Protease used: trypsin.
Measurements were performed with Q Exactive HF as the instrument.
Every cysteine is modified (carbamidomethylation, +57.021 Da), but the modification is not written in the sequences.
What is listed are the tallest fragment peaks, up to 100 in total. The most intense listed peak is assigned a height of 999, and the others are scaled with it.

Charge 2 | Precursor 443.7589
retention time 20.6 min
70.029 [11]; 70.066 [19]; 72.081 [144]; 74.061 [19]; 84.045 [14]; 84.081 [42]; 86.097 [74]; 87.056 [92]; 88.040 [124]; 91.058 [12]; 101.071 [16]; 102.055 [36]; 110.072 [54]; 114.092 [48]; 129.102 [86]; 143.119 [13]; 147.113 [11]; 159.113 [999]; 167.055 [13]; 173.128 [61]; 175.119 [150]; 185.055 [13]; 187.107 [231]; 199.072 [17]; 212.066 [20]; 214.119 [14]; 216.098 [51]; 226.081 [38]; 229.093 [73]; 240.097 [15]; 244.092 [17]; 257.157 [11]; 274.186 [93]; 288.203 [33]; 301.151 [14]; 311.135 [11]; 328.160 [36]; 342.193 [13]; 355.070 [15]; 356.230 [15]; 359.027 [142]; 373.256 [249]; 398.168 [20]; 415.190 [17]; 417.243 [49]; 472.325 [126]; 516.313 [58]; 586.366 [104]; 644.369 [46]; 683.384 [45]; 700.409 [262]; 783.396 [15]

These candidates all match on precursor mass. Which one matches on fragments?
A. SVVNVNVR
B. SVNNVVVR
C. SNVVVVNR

B, which is SVNNVVVR.

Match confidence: very strong, 99%
Fragment ions:
* 175.12 = y(1)
* 274.19 = y(2)
* 373.26 = y(3)
* 472.33 = y(4)
* 586.37 = y(5)
* 700.41 = y(6)
* 187.11 = b(2)
* 301.15 = b(3)
* 415.19 = b(4)
* 257.16 = y(2)-17
* 356.23 = y(3)-17
* 683.38 = y(6)-17
* 342.19 = y(6)-17^2+
* 398.17 = b(4)-17
* 159.11 = a(2)
* 214.12 = int. VN
* 229.09 = int. NN
* 328.16 = int. VNN
* 72.08 = imm(V)
* 87.06 = imm(N)